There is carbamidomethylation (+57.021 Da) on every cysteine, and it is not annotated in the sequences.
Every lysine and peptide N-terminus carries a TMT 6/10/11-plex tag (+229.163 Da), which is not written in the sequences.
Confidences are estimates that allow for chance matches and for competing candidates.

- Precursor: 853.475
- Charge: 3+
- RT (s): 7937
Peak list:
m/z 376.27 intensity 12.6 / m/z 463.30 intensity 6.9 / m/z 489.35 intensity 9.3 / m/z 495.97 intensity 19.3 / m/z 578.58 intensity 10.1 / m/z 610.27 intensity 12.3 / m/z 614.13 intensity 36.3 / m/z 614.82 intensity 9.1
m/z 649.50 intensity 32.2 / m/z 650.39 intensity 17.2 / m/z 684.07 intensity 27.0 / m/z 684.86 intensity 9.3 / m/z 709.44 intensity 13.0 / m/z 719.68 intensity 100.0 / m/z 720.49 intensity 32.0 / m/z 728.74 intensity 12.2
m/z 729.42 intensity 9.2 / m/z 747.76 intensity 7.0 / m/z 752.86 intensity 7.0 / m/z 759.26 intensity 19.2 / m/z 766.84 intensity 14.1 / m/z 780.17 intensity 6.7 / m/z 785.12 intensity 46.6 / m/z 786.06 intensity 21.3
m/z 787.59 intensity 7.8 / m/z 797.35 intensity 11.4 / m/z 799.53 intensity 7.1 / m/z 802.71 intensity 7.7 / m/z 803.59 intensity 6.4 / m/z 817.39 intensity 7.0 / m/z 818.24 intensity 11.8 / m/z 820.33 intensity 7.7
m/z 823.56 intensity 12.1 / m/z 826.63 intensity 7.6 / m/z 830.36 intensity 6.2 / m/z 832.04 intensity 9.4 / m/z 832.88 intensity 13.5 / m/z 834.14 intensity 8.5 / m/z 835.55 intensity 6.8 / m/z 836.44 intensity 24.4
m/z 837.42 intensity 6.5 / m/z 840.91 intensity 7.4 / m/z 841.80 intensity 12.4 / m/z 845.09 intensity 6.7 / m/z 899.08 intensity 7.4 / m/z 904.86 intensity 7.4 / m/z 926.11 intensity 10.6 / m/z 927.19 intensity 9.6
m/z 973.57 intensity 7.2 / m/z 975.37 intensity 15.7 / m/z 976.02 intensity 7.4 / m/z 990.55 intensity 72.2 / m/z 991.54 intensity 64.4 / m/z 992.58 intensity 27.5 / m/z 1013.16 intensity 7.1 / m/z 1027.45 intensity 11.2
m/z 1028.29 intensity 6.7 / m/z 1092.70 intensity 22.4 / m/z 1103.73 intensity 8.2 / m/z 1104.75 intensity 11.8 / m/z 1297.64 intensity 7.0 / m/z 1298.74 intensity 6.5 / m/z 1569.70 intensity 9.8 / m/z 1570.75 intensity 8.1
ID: no peptide assigned
Observed mass: 2557.403 Da

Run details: Biological source: Homo sapiens. Sample details: fraction: 5. Digestion protease: trypsin. Recorded with CID fragmentation (instrument: Orbitrap Fusion Lumos). Fragment tolerance: 0.5 m/z.